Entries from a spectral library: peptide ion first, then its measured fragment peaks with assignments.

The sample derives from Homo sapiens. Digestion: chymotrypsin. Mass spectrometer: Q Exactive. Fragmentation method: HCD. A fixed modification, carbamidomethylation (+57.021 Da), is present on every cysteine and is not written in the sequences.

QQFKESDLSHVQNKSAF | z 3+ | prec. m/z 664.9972
(120.081 33) <immonium F>
(129.102 62)
(136.076 12)
(147.077 19)
(159.077 11) <internal SA>
(166.086 37) <y1+>
(182.081 10)
(217.118 15)
(229.155 9)
(237.122 11) <y2+>
(239.115 12) <b2-H2O+>
(240.098 14) <b2-NH3+>
(246.145 14)
(257.124 11) <b2+>
(465.745 15) <y8++>
(485.724 10)
(534.266 11)
(566.300 10) <y5+>
(574.616 12)
(580.288 11)
(591.782 13) <b10-H2O++>
(592.278 13) <b10-NH3++>
(604.299 20)
(641.311 10) <b11-H2O++>
(647.359 10)
(653.320 16)
(658.994 45) <p-H2O+++>
(659.325 100) <p-NH3+++>
(677.331 10) <y6-NH3+>
(694.355 12) <y6+>
(731.345 12) <y13++>
(762.860 11) <b13-NH3++>
(771.375 14) <b13++>
(793.421 12) <y7+>
(826.909 15) <b14-NH3++>
(846.363 9) <b7-NH3+>
(868.938 10) <y15++>
(970.442 16)
(1083.525 15)
(1182.599 9)
Est. probability: 99%

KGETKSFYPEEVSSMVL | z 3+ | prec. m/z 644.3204
(120.081 17) <immonium F>
(129.102 19)
(132.102 100) <y1+>
(136.076 15) <immonium Y>
(166.086 9)
(188.070 15)
(199.108 9) <internal PE-CO>
(205.097 20)
(227.102 33) <internal PE>
(231.170 49) <y2+>
(356.145 67) <internal PEE>
(400.220 11)
(427.221 9)
(455.214 32) <internal PEEV>
(542.244 13) <internal PEEVS>
(584.287 10) <b10++>
(639.804 9) <b11-H2O++>
(648.808 69) <b11++>
(684.341 12)
(689.339 9) <b12-H2O++>
(698.343 67) <b12++>
(717.351 11)
(728.341 10)
(732.853 29) <b13-H2O++>
(735.840 10)
(741.859 21) <b13++>
(767.364 66)
(771.378 9)
(776.370 64) <b14-H2O++>
(785.375 46) <b14++>
(812.898 15)
(841.889 20) <b15-H2O++>
(850.895 21) <b15++>
(941.472 32) <b8+>
(970.458 28)
(1010.484 17)
(1080.501 10)
(1083.537 15)
(1246.576 9)
(1296.602 9) <b11+>
Est. probability: 99%

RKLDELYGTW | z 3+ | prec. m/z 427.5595
(120.081 4)
(130.065 12)
(132.081 3)
(136.076 65) <immonium Y>
(146.060 10)
(159.077 6)
(159.091 40) <immonium W>
(187.086 5) <y1-H2O+>
(188.071 100)
(205.097 32) <y1+>
(207.113 17)
(221.091 3)
(225.103 3)
(235.108 5)
(249.159 4)
(260.123 3)
(306.145 4) <y2+>
(310.181 30)
(345.155 3) <y3-H2O+>
(364.226 11)
(378.223 3) <b6++>
(434.256 3)
(445.758 7)
(448.253 3)
(474.267 3)
(513.315 6) <b4+>
(522.304 11)
(619.355 27)
(642.356 7) <b5+>
(671.385 3)
(699.379 4)
(727.447 3) <a6+>
(755.440 10) <b6+>
(800.428 5)
(805.415 3)
(812.463 6)
(913.508 7)
(918.496 4) <b7+>
(963.481 4)
(975.522 4) <b8+>
Est. probability: 99%